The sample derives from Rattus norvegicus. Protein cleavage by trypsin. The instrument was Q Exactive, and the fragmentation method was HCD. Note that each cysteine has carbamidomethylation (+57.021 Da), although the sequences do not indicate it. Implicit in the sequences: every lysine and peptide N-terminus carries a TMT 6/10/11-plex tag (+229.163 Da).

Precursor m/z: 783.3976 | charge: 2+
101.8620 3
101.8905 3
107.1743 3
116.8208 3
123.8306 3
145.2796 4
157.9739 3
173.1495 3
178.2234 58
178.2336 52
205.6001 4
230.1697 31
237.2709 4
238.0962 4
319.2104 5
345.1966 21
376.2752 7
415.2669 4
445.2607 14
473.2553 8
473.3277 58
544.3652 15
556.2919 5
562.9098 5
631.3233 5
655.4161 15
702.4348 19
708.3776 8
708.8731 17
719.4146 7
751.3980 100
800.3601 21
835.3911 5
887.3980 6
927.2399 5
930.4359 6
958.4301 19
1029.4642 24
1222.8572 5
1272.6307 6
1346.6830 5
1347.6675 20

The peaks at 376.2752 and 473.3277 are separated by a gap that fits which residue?
The two peaks differ by 97.0525; this matches proline (P), residue mass 97.0528.

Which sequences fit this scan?
DQM[Oxidation]EDSAAPK, probability 99%

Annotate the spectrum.
230.1697 is whole tag, 345.1966 is b_1, 376.2752 is y_1, 445.2607 is a_2, 473.2553 is b_2, 473.3277 is y_2, 544.3652 is y_3, 556.2919 is b_3-CH4SO, 702.4348 is y_5, 751.3980 is p-CH4SO++, 800.3601 is b_5-CH4SO, 887.3980 is b_6-CH4SO, 958.4301 is b_7-CH4SO, 1029.4642 is b_8-CH4SO

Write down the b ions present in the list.
b1 and b2.